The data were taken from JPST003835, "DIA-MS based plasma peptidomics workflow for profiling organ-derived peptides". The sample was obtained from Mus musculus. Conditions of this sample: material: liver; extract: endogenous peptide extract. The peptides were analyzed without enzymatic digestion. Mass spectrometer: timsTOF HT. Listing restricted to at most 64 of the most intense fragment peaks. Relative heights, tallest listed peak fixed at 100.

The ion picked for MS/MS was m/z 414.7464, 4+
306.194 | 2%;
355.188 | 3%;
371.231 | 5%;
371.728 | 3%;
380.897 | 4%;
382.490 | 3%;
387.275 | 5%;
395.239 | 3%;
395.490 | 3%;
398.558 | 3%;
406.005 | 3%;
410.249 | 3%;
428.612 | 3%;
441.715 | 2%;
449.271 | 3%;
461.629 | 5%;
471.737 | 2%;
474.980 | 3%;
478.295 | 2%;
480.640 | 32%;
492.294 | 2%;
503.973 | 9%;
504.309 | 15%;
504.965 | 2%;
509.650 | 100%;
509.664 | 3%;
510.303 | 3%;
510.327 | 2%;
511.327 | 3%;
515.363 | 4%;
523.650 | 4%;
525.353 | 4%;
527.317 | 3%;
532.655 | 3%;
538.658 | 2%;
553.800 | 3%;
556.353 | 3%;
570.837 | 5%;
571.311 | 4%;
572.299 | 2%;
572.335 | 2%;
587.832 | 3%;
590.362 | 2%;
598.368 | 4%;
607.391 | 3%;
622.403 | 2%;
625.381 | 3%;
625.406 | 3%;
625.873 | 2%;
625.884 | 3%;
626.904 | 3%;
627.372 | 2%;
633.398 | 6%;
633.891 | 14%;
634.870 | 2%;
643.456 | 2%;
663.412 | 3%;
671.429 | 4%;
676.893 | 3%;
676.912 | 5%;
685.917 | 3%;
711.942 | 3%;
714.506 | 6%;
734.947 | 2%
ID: (ac)-SSGVAARRDAKKLVR
Estimated probability: 99%
Modifications: acetylation on the N-terminus | Monoisotopic mass: 1654.9591 Da | Precursor error: -1.6 ppm | Share of listed intensity explained: 55% | Cleavages seen: 8 of 14 | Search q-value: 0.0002 | From protein: Zinc finger FYVE domain-containing protein 21 (Zfyve21, Q8VCM3) | Protein's organism: Mus musculus | Order not shown by the fragments: A5-D9, L13-R15
Ions assigned: {"y3": 387.275, "y4": 515.363, "y5": 643.456, "y6": 714.506, "y11^3": 428.612, "y12^3": 461.629, "y13^3": 480.640, "y14^3": 509.650, "y14^4": 382.490, "b9^2": 471.737, "b11^2": 571.311, "y10-NH3^2": 598.368, "y11-H2O^2": 633.398, "y11-NH3^2": 633.891, "y13-NH3^2": 711.942, "prec-H2O^4": 410.249}